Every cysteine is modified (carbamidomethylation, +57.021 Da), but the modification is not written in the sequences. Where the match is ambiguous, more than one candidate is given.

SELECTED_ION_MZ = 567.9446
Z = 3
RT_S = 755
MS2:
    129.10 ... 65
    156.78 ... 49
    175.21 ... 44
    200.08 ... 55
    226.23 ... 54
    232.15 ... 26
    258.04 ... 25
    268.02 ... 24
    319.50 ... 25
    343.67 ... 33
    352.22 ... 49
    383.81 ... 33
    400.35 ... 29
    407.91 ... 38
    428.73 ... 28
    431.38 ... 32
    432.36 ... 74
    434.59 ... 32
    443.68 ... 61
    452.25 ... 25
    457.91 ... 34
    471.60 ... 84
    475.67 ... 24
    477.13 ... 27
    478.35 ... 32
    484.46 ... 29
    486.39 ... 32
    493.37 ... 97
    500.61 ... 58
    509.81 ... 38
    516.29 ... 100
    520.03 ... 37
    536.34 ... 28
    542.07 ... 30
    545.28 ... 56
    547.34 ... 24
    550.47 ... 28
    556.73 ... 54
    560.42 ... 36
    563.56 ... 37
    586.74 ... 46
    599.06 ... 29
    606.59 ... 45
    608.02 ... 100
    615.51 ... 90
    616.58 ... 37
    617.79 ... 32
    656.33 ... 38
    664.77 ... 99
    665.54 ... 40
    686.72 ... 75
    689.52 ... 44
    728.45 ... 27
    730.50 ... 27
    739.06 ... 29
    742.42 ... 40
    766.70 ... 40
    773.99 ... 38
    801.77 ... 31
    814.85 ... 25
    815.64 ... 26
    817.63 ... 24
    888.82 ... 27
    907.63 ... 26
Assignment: TREVEAQAQEQEQR
Confidence: confident
Chemical formula: C67H112N24O28; Error: +2.5 ppm; Neutral mass: 1700.812 Da; Order not shown by the fragments: T1-V4, A6-Q7, E12-Q13
Assigned peaks: 175.21 [y(1)] | 407.91 [b(7)++] | 432.36 [y(3)] | 443.68 [b(8)++] | 486.39 [b(4)] | 560.42 [y(4)] | 615.51 [b(5)] | 616.58 [b(5) isotope] | 689.52 [y(5)] | 817.63 [y(6)]

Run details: The sample material stems from Methylorubrum extorquens PA1. Experimental condition: strain: PA1; material: bacterial cells. Peptides were produced with trypsin as the protease. Note that the data were acquired on Orbitrap Fusion with HCD fragmentation. Expect fragment mass errors of up to 0.5 m/z.